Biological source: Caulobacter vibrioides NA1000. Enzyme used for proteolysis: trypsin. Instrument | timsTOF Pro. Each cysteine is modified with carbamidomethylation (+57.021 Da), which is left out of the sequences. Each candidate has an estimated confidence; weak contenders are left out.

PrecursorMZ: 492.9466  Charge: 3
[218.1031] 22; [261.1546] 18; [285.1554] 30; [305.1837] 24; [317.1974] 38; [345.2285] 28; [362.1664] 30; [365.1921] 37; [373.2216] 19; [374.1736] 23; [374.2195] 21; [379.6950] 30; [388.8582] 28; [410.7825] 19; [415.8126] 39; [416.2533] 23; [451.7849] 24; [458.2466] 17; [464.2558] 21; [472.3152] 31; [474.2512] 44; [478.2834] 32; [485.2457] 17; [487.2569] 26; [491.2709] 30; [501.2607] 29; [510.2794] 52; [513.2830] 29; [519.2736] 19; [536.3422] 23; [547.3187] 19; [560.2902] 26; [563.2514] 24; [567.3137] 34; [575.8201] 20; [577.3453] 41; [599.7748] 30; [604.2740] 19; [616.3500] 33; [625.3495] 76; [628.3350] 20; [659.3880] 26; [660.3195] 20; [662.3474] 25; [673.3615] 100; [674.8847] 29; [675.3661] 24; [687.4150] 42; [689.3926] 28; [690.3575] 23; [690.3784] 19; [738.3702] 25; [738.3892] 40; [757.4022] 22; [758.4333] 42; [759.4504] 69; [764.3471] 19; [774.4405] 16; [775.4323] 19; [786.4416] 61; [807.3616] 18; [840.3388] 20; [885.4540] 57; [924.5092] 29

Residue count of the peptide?
Its length is 16 residues.

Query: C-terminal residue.
Arginine, written R.

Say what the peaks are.
y3 (317.1974), internal GLGH (365.1921), y4 (416.2533), y11++ (547.3187), y12-NH3++ (567.3137), y12++ (575.8201), y6 (616.3500), y13++ (625.3495), y7 (673.3615), y14++ (674.8847), y8 (786.4416)

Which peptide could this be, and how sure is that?
1. AGVVGLGHIGEAVAAR (confidence 99%)

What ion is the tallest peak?
Identity of m/z 673.3615: y7 - the last 7 residues (GEAVAAR), charge 1+.

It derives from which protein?
Gluconate 2-dehydrogenase (CCNA_02230, A0A0H3C9W1), residues 153 to 168.